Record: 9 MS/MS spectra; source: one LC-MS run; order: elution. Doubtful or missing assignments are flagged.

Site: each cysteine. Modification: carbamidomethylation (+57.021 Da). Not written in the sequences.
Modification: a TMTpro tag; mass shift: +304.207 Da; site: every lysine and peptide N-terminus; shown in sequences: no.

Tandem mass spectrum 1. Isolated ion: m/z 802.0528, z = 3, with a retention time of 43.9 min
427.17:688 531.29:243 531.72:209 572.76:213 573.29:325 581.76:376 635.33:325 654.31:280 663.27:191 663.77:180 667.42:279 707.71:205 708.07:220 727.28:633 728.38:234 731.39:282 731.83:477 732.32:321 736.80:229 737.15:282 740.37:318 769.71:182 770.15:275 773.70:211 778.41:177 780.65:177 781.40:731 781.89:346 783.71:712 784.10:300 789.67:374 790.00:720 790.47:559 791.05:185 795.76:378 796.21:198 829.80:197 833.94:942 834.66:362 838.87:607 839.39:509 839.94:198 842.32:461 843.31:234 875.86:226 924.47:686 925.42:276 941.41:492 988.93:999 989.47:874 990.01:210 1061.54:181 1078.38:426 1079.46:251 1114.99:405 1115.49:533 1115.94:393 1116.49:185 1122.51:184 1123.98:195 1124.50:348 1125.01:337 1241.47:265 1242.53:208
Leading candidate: GSFSIQHTYHVDANDHDR at M+1
Match probability: 0.99
Alternative assignments: none close
Matched peaks:
ion	m/z
y3	427.17
b8(2+)	581.76
y6	727.28
y6 isotope	728.38
b10(2+)	731.83
y12(2+)	740.37
b5-H2O	778.41
b11(2+)	781.40
parent-H2O(3+)	795.76
b12(2+)	838.87
y7	842.32
y7 isotope	843.31
b6	924.47
b6 isotope	925.42
y8	941.41
b15(2+)	988.93
b7	1061.54
y9	1078.38
y9 isotope	1079.46
b17(2+)	1115.49
y10	1241.47
y10 isotope	1242.53

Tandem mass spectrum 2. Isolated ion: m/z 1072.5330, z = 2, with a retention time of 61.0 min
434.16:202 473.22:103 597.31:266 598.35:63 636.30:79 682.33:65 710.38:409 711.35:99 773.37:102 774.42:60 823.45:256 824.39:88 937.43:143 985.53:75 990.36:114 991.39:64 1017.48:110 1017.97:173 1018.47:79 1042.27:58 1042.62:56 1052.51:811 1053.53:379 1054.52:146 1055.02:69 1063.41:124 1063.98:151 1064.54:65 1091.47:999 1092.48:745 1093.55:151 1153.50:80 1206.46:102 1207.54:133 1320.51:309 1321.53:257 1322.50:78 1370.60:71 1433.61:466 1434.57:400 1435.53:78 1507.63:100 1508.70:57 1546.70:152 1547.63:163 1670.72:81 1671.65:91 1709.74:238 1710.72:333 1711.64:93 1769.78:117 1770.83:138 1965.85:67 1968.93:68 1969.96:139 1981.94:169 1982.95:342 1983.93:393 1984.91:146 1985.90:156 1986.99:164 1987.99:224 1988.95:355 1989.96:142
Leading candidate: EYILNDTGCHYVGAAR at M+1
Match probability: 0.99
Alternative assignments: none close
Matched peaks:
ion	m/z
b1	434.16
y5	473.22
b2	597.31
b2 isotope	598.35
y6	636.30
a3	682.33
b3	710.38
b3 isotope	711.35
y7	773.37
y7 isotope	774.42
b4	823.45
b4 isotope	824.39
b5	937.43
y9	990.36
y9 isotope	991.39
b6	1052.51
b6 isotope	1053.53
parent-NH3(2+)	1063.98
y10	1091.47
y10 isotope	1092.48
b7	1153.50
y11	1206.46
y12	1320.51
y12 isotope	1321.53
b9	1370.60
y13	1433.61
y13 isotope	1434.57
b10	1507.63
b10 isotope	1508.70
y14	1546.70
y14 isotope	1547.63
b11	1670.72
b11 isotope	1671.65
y15	1709.74
b12	1769.78
b12 isotope	1770.83
b15	1968.93

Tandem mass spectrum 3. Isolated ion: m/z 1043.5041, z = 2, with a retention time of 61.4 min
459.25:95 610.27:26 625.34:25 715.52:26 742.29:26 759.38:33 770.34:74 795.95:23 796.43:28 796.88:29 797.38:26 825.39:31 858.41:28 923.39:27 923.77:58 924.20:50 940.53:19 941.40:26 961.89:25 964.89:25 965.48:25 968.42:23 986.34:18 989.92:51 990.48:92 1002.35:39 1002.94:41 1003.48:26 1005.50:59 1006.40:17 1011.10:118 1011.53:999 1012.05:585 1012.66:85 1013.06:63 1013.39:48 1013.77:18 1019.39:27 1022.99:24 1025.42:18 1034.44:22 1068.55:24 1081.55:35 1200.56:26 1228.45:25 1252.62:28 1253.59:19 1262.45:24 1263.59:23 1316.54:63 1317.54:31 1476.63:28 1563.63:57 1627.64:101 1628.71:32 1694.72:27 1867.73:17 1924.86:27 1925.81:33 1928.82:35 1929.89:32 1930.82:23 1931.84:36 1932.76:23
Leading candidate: SSMCPTIM[Oxidation]VGQDGQVR
Match probability: 0.90
Alternative assignments: none close
Matched peaks:
ion	m/z
y4	459.25
b3	610.27
y7	759.38
b4	770.34
y8	858.41
a6	940.53
b6	968.42
y9	1005.50
y9 isotope	1006.40
b7	1081.55
a8	1200.56
b8	1228.45
y13	1476.63
b12	1627.64
b12 isotope	1628.71
y15	1694.72

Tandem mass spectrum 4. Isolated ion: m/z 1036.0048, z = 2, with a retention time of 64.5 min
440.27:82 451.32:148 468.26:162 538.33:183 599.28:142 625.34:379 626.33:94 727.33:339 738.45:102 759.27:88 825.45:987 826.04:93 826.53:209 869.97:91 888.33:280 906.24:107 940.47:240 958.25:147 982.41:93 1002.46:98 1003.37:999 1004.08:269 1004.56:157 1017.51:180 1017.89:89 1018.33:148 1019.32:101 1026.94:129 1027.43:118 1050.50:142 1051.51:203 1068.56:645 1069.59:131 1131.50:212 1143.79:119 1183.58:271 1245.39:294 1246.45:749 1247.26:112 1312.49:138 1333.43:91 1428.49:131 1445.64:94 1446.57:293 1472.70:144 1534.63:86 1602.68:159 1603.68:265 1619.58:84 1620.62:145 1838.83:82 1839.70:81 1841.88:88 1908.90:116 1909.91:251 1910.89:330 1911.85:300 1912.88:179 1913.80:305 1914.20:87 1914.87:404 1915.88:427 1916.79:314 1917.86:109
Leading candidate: YMCEN[Deamidated]QDSISSK
Match probability: 0.95
Alternative assignments: none close
Matched peaks:
ion	m/z
a1	440.27
y1	451.32
b1	468.26
y2	538.33
b2	599.28
y3	625.34
y3 isotope	626.33
y4	738.45
b3	759.27
y5	825.45
b4	888.33
y6	940.47
b5	1003.37
parent-H2O(2+)	1026.94
y7-H2O	1050.50
y7-NH3	1051.51
y7	1068.56
y7 isotope	1069.59
b6	1131.50
y8	1183.58
b7	1246.45
b7 isotope	1247.26
y9	1312.49
b8	1333.43
b9-H2O	1428.49
b9	1446.57
y10	1472.70
b11-H2O	1602.68
y11	1603.68
b11	1620.62

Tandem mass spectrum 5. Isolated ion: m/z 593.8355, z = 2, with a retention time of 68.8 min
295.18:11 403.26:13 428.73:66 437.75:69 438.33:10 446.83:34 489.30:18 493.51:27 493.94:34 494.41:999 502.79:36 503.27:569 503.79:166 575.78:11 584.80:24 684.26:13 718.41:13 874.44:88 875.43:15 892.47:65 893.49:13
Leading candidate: VVSQSSIY
Match probability: 0.65
Alternative assignments: another sequence or form - 0.35
Matched peaks:
ion	m/z
y2	295.18
b2	503.27
parent-H2O(2+)	584.80
b4	718.41
b6-H2O	874.44
b6	892.47
b6 isotope	893.49

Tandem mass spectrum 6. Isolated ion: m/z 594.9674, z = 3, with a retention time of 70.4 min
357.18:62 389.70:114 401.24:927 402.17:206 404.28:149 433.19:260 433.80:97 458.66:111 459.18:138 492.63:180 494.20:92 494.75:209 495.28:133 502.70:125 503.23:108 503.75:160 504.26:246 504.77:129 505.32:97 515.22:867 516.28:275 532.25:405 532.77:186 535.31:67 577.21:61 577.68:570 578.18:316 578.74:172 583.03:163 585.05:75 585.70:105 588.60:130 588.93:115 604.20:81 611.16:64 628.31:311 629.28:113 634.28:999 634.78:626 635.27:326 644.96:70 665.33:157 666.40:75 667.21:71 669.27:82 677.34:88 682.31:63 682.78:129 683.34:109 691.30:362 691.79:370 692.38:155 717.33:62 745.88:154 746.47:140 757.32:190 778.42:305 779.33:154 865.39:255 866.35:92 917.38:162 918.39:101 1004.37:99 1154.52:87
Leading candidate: VTCLSCELNPER at M+1
Match probability: 0.99
Alternative assignments: none close
Matched peaks:
ion	m/z
y3	401.24
y3 isotope	402.17
b1	404.28
y7(2+)	459.18
y8(2+)	502.70
b6-H2O(2+)	504.26
y4	515.22
y4 isotope	516.28
b7(2+)	577.68
parent-H2O(3+)	588.60
y5	628.31
y5 isotope	629.28
b8(2+)	634.28
b3	665.33
b3 isotope	666.40
b9-H2O(2+)	682.31
b9(2+)	691.79
y6	757.32
b4	778.42
b4 isotope	779.33
b5	865.39
b5 isotope	866.35
y7	917.38
y7 isotope	918.39
y8	1004.37
b7	1154.52

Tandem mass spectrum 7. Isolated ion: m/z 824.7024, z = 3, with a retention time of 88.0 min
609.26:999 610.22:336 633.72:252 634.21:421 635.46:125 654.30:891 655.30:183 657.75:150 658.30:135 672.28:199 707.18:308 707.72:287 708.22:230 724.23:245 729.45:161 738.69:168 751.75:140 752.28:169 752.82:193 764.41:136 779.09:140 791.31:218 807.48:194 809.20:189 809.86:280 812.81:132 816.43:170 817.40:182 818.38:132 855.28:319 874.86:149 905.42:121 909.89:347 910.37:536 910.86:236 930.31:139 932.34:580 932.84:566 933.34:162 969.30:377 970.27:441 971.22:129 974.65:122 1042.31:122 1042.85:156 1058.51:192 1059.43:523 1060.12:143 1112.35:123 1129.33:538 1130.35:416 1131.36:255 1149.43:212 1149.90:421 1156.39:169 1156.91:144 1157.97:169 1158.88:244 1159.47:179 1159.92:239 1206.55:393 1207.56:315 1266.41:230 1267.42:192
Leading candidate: SFN[Deamidated]YIEFHCNMDGYVDR
Match probability: 0.95
Alternative assignments: none close
Matched peaks:
ion	m/z
y5	609.26
y5 isotope	610.22
y10(2+)	634.21
b3	654.30
b3 isotope	655.30
b8(2+)	672.28
y11(2+)	707.18
y6	724.23
b9(2+)	752.28
b10(2+)	809.20
b4	817.40
y7	855.28
b11(2+)	874.86
y14(2+)	910.37
b5	930.31
b12(2+)	932.34
y8	969.30
b14(2+)	1042.85
b6	1059.43
y9	1129.33
y9 isotope	1130.35
b16(2+)	1149.90
b7	1206.55
b7 isotope	1207.56
y10	1266.41
y10 isotope	1267.42

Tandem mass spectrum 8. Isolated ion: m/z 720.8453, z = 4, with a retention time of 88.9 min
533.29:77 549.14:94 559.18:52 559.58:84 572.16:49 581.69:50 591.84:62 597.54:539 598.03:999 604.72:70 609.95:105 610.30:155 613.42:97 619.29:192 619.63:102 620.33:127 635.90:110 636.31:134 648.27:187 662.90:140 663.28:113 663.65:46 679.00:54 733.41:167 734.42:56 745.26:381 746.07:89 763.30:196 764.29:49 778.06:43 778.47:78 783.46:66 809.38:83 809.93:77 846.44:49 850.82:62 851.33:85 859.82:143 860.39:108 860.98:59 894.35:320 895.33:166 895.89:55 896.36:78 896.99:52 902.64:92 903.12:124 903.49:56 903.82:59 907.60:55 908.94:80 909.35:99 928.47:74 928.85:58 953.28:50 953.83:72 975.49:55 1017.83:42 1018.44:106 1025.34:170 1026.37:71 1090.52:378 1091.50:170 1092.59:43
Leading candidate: IDSLLEN[Deamidated]DRQQTHMMDVMQDR
Match probability: 0.70
Alternative assignments: IDSLLENDRQ[Deamidated]QTHMMDVMQDR - 0.15; IDSLLENDRQQ[Deamidated]THMMDVMQDR - 0.10
Localization is not certain.
Matched peaks (top candidate):
ion	m/z
b2	533.29
y4	549.14
y14(3+)	598.03
y5	648.27
b14(3+)	663.28
b4	733.41
b4 isotope	734.42
b10(2+) or b16(3+)	745.26
y6	763.30
y6 isotope	764.29
b11(2+)	809.38
b5	846.44
b12(2+)	859.82
y7	894.35
y7 isotope	895.33
y14(2+)	895.89
b13(2+)	928.47
b6	975.49
y8	1025.34
y8 isotope	1026.37
b7	1090.52
b7 isotope	1091.50

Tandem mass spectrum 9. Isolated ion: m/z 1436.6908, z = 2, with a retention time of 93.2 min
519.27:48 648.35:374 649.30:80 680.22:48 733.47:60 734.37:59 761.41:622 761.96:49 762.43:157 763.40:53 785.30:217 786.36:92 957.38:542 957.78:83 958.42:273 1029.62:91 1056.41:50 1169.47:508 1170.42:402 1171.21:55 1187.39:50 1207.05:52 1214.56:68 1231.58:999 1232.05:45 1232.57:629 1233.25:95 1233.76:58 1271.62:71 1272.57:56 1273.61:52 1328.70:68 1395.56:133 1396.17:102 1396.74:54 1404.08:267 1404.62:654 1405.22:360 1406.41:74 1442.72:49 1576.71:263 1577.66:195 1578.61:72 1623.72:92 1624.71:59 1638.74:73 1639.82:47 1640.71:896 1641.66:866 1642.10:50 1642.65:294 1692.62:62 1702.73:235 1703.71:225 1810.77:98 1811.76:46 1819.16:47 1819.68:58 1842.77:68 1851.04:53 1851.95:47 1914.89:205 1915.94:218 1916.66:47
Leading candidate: TLEIPGNSDPNM[Oxidation]IPDGDFNSYVR at M+1
Match probability: 0.80
Alternative assignments: TLEIPGNSDPN[Deamidated]M[Oxidation]IPDGDFNSYVR - 0.10; TLEIPGNSDPNM[Oxidation]IPDGDFN[Deamidated]SYVR - 0.05
The 1 Da shift has two readings: isotope or deamidation.
Matched peaks (top candidate):
ion	m/z
b2	519.27
b3	648.35
b3 isotope	649.30
a4	733.47
b4	761.41
y6	785.30
y6 isotope	786.36
y8	957.38
b7	1029.62
y10	1169.47
y10 isotope	1170.42
b9-NH3	1214.56
b9	1231.58
b10	1328.70
b11	1442.72
y14-NH3	1623.72
y14-NH3 isotope	1624.71
y14	1640.71
y14 isotope	1641.66
b13	1702.73
b13 isotope	1703.71
y16	1842.77
b15	1914.89
b15 isotope	1915.94

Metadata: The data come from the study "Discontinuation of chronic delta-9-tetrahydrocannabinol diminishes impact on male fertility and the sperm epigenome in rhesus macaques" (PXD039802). Biological source: Macaca mulatta. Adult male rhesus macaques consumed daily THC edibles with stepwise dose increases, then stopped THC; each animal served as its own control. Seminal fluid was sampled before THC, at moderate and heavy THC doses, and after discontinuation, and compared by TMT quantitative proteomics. Sample conditions: run type: fraction series; material: seminal fluid; mixed conditions: pre-THC, moderate THC, heavy THC and post-discontinuation samples plus pooled reference. Proteins were subjected to digestion with trypsin. MS/MS acquired on Orbitrap Fusion. Fragments were measured at unit resolution, so match them within 0.5 m/z.